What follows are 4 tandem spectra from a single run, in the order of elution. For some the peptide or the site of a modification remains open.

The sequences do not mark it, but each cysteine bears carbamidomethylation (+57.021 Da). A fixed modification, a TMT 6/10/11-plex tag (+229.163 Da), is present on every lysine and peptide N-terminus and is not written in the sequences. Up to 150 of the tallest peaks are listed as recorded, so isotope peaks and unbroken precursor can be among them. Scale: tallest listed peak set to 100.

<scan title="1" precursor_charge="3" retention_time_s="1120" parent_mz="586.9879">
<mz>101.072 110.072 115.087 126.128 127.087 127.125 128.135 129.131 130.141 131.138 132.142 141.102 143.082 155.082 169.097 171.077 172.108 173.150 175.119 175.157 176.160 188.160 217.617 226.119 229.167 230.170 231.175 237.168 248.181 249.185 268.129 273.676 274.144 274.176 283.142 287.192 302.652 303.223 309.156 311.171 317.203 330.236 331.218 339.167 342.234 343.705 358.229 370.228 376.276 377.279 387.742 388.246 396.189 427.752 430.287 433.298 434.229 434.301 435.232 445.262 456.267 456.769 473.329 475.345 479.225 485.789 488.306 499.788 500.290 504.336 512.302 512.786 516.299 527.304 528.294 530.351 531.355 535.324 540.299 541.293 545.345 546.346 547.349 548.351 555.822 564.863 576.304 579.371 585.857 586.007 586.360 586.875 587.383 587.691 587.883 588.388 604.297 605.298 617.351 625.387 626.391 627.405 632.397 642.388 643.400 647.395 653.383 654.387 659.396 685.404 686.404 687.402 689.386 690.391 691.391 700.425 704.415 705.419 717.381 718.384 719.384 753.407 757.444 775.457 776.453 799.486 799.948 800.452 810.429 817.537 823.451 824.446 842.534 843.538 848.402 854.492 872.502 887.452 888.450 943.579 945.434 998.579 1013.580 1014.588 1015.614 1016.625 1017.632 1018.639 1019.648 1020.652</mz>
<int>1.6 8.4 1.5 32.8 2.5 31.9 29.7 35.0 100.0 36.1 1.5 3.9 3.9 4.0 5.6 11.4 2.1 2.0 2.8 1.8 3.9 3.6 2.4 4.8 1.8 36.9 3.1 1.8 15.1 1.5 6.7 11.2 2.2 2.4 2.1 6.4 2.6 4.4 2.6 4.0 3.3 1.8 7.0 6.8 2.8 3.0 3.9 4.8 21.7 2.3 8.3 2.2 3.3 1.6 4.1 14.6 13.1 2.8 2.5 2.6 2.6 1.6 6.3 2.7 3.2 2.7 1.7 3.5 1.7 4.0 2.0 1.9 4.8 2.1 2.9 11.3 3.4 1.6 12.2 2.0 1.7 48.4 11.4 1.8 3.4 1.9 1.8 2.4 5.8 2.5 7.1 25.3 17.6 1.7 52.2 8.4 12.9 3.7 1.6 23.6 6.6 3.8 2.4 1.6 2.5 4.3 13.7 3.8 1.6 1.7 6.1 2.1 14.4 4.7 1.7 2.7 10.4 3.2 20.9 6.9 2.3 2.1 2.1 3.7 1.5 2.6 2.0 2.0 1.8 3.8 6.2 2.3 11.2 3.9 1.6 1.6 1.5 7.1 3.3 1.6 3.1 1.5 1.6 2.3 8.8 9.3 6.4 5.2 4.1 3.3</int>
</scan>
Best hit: GM[Oxidation]P[Oxidation]GLP[Oxidation]GPAGTP[Oxidation]GK [0.75]
Fragment assignments: 126.13 (reporter ion), 127.13 (reporter ion), 128.14 (reporter ion), 129.13 (reporter ion), 130.14 (reporter ion), 131.14 (reporter ion), 132.14 (reporter ion M+1), 226.12 (internal GPA), 230.17 (intact tag), 231.18 (intact tag M+1), 268.13 (internal P[Oxidation]GP), 273.68 (y3++), 274.18 (y3++ M+1), 283.14 (internal GPAG), 287.19 (b1+), 339.17 (internal P[Oxidation]GPA), 343.71 (y5-H2O++), 370.23 (b2-CH4SO+), 376.28 (y1+), 377.28 (y1+ M+1), 396.19 (internal P[Oxidation]GPAG), 427.75 (y7-H2O++), 433.30 (y2+), 434.23 (b2+), 434.30 (y2+ M+1), 435.23 (b2+ M+1), 512.79 (y9-H2O++), 540.30 (b4-CH4SO+), 546.35 (y3+), 547.35 (y3+ M+1), 548.35 (y3+ M+2), 576.30 (a4+), 604.30 (b4+), 605.30 (b4+ M+1), 647.40 (y4+), 653.38 (b5-CH4SO+), 654.39 (b5-CH4SO+ M+1), 686.40 (y5-H2O+), 687.40 (y5-H2O+ M+1), 689.39 (a5+), 690.39 (a5+ M+1), 691.39 (a5+ M+2), 704.42 (y5+), 705.42 (y5+ M+1), 717.38 (b5+), 718.38 (b5+ M+1), 719.38 (b5+ M+2), 757.44 (y6-H2O+), 775.46 (y6+), 823.45 (b7-CH4SO+), 854.49 (y7-H2O+), 872.50 (y7+), 887.45 (b7+), 888.45 (b7+ M+1)

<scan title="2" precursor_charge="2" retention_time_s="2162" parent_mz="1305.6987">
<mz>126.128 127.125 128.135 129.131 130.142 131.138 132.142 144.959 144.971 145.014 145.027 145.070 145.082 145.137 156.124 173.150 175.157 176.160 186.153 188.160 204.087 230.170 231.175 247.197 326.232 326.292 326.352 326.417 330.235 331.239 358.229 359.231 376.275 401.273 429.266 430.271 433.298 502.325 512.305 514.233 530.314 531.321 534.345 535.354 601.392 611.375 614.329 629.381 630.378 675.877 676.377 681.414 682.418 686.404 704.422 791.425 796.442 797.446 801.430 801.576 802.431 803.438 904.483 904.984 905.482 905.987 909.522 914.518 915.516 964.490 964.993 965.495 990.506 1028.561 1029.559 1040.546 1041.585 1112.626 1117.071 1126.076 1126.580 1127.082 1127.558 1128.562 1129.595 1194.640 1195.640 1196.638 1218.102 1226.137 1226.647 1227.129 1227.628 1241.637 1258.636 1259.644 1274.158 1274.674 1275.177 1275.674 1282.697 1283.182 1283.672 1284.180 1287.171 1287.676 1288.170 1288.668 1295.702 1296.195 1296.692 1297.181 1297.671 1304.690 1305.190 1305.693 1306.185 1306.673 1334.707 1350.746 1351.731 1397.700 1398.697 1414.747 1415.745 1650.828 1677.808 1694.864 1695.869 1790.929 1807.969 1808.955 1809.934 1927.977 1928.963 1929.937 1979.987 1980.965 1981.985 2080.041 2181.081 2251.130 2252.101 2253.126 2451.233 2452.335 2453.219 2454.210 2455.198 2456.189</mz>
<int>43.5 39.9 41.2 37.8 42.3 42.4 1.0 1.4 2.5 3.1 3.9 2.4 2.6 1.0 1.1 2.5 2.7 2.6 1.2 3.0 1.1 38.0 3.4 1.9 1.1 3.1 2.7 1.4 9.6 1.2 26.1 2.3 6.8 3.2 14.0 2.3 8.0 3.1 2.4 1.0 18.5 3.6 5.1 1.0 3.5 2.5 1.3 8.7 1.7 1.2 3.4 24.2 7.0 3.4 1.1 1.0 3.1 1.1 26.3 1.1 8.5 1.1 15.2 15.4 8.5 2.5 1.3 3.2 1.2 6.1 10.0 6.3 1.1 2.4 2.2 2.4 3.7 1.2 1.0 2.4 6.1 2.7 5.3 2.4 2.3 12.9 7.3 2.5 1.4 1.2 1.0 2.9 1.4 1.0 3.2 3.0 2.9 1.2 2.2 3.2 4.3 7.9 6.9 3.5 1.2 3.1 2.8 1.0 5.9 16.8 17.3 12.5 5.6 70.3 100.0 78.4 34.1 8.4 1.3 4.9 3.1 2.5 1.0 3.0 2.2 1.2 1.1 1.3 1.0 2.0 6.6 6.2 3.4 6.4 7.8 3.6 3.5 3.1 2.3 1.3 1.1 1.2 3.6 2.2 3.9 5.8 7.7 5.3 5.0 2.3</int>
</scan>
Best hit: QATVGDINTERPGMLDFTGK isolated at M+2 [0.99]
Theoretical neutral mass: 2607.3732 Da
Organism: Homo sapiens
Residues the ladder does not order: P12-M14
Fragment assignments: 126.13 (reporter ion), 127.13 (reporter ion), 128.14 (reporter ion), 129.13 (reporter ion), 130.14 (reporter ion), 131.14 (reporter ion), 132.14 (reporter ion M+1), 230.17 (intact tag), 231.18 (intact tag M+1), 330.24 (a1+), 331.24 (a1+ M+1), 358.23 (b1+), 359.23 (b1+ M+1), 376.28 (y1+), 401.27 (a2+), 429.27 (b2+), 430.27 (b2+ M+1), 433.30 (y2+), 502.33 (a3+), 512.31 (b3-H2O+), 514.23 (internal PGMLD), 530.31 (b3+), 531.32 (b3+ M+1), 534.35 (y3+), 611.38 (b4-H2O+), 629.38 (b4+), 675.88 (y10++), 676.38 (y10++ M+1), 681.41 (y4+), 682.42 (y4+ M+1), 686.40 (b5+), 796.44 (y5+), 797.45 (y5+ M+1), 801.43 (b6+), 802.43 (b6+ M+1), 803.44 (b6+ M+2), 904.48 (y14++), 904.98 (y14++ M+1), 905.48 (y14++ M+2), 905.99 (y14++ M+3), 909.52 (y6+), 914.52 (b7+), 915.52 (b7+ M+1), 964.49 (b16++), 964.99 (b16++ M+1), 965.50 (b16++ M+2), 990.51 (y16++), 1028.56 (b8+), 1029.56 (b8+ M+1), 1117.07 (b19++), 1126.08 (y19++), 1126.58 (y19++ M+1), 1127.08 (y19++ M+2), 1129.60 (b9+), 1194.64 (y9+), 1195.64 (y9+ M+1), 1196.64 (y9+ M+2), 1258.64 (b10+), 1259.64 (b10+ M+1), 1295.70 (precursor-H2O++), 1296.20 (precursor-NH3++), 1296.69 (precursor-NH3++ M+1), 1304.69 (precursor++), 1305.19 (precursor++ M+1), 1305.69 (precursor++ M+2), 1306.19 (precursor++ M+3), 1350.75 (y10+), 1414.75 (b11+), 1415.75 (b11+ M+1), 1694.86 (y13+), 1695.87 (y13+ M+1), 1790.93 (y14-NH3+), 1807.97 (y14+), 1927.98 (b16+), 1979.99 (y16+)

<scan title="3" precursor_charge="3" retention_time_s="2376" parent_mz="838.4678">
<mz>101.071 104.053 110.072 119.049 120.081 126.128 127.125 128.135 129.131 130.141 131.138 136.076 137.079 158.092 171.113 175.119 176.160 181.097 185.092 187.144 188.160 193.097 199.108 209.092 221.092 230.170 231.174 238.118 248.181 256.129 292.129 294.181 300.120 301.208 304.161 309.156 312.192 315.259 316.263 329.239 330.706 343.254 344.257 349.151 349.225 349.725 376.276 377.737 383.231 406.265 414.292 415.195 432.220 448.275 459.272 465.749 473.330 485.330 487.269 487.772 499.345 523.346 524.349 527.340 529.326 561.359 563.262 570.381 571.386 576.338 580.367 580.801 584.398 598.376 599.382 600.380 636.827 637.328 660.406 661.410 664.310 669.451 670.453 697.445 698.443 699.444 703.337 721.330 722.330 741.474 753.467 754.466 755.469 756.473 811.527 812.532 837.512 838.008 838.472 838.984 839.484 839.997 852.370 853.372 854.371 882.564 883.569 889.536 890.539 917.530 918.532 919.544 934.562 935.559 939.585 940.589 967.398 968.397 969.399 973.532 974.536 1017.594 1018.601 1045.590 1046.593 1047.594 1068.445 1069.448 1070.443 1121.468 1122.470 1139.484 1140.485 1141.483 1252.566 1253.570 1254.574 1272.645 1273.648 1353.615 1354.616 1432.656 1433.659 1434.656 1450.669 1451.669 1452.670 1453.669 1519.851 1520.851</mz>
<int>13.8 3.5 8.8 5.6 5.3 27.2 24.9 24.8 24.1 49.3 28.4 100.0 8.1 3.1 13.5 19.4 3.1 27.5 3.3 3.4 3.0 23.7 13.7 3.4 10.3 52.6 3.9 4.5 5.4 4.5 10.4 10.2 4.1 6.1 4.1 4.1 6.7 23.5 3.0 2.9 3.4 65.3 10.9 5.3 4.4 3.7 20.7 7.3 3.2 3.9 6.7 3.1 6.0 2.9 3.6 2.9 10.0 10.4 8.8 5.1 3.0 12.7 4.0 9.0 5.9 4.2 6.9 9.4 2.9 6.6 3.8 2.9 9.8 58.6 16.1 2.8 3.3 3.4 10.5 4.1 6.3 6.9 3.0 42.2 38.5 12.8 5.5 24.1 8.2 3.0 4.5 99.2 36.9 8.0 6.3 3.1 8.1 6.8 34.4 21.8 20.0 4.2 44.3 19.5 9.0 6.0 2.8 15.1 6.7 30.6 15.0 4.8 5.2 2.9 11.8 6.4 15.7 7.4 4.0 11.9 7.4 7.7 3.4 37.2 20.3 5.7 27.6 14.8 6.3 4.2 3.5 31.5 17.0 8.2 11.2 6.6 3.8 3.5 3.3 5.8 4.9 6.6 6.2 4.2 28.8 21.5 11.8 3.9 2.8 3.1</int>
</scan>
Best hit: IAAVNLAGIGEPSDPSEHFK isolated at M+3 [0.99]
Theoretical neutral mass: 2509.3582 Da
Organism: Homo sapiens
Residues the ladder does not order: N5-L6, I9-E11, P12-D14, P15-E17
Fragment assignments: 110.07 (imm H), 120.08 (imm F), 126.13 (reporter ion), 127.13 (reporter ion), 128.14 (reporter ion), 129.13 (reporter ion), 130.14 (reporter ion), 131.14 (reporter ion), 230.17 (intact tag), 231.17 (intact tag M+1), 300.12 (internal PSD), 315.26 (a1+), 316.26 (a1+ M+1), 330.71 (y3++), 343.25 (b1+), 344.26 (b1+ M+1), 376.28 (y1+), 414.29 (b2+), 485.33 (b3+), 487.27 (y6++), 487.77 (y6++ M+1), 523.35 (y2+), 524.35 (y2+ M+1), 584.40 (b4+), 636.83 (y9++), 637.33 (y9++ M+1), 660.41 (y3+), 661.41 (y3+ M+1), 811.53 (b6+), 812.53 (b6+ M+1), 882.56 (b7+), 883.57 (b7+ M+1), 939.59 (b8+), 940.59 (b8+ M+1), 973.53 (y6+), 974.54 (y6+ M+1), 1272.65 (y9+), 1273.65 (y9+ M+1)

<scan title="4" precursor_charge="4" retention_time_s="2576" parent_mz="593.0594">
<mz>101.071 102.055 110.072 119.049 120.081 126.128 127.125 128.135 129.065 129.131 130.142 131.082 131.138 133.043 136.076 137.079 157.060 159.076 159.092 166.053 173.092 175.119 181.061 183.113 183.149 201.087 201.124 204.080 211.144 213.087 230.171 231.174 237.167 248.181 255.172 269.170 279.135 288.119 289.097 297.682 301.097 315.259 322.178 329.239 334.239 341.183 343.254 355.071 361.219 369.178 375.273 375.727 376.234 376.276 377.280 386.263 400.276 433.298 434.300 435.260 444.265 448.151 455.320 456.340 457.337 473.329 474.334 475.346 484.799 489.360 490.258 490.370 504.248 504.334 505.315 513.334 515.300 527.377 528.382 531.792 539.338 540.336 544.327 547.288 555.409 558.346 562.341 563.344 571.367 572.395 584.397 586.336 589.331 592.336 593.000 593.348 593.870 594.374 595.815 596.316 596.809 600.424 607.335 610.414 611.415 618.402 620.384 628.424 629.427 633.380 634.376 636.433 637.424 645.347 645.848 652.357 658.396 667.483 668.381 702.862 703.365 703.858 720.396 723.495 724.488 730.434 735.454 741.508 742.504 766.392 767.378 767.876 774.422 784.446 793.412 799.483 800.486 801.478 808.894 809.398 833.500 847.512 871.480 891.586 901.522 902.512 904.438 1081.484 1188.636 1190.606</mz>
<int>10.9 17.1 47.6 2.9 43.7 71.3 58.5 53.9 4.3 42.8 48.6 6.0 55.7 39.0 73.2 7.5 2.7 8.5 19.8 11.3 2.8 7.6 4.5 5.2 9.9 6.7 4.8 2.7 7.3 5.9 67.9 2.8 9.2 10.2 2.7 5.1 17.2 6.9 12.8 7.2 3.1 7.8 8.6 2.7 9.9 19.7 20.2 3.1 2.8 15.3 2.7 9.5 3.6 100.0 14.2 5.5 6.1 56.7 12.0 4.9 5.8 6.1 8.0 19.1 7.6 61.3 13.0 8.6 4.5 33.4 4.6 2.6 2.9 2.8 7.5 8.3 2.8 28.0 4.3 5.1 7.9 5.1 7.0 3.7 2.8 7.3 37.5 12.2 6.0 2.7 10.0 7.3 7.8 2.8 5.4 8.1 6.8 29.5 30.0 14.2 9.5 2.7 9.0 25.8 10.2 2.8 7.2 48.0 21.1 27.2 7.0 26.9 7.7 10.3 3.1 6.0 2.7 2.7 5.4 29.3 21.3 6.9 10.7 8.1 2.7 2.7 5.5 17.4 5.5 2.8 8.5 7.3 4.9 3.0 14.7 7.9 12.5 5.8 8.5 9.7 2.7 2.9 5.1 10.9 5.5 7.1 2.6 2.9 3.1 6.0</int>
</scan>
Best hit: LLATLCSAEVCQCAEGK isolated at M+1 [0.99]
Theoretical neutral mass: 2367.2002 Da
Residues the ladder does not order: C6-E9, C11-Q12
Fragment assignments: 101.07 (imm Q), 102.06 (imm E), 126.13 (reporter ion), 127.13 (reporter ion), 128.14 (reporter ion), 129.13 (reporter ion), 130.14 (reporter ion), 131.14 (reporter ion), 133.04 (imm C(cam)), 230.17 (intact tag), 231.17 (intact tag M+1), 288.12 (internal SAE), 315.26 (a1+), 343.25 (b1+), 376.28 (y1+), 377.28 (y1+ M+1), 433.30 (y2+), 434.30 (y2+ M+1), 448.15 (internal CSAE), 456.34 (b2+), 527.38 (b3+), 528.38 (b3+ M+1), 544.33 (y3-H2O+), 562.34 (y3+), 563.34 (y3+ M+1), 610.41 (b4-H2O+), 611.42 (b4-H2O+ M+1), 628.42 (b4+), 629.43 (b4+ M+1), 633.38 (y4+), 723.50 (b5-H2O+), 741.51 (b5+), 793.41 (y5+), 904.44 (y6-NH3+), 1081.48 (y7+), 1188.64 (b9+)

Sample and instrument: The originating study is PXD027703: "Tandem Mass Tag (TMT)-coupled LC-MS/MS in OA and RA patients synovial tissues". Species: Homo sapiens. Quantitative proteomics comparing synovial tissue from rheumatoid arthritis and osteoarthritis patients undergoing joint replacement. Patient samples were pooled into three groups per disease, TMT-labelled, combined into one multiplex and fractionated by high pH reversed phase; each run is one fraction of the mixed sample. Conditions of this sample: run type: fraction series; material: synovial tissue; mixed groups: rheumatoid arthritis pools and osteoarthritis pools; extract: high pH reversed-phase peptide fraction. The protease here was trypsin. The measurements used Q Exactive as the mass spectrometer and HCD for fragmentation.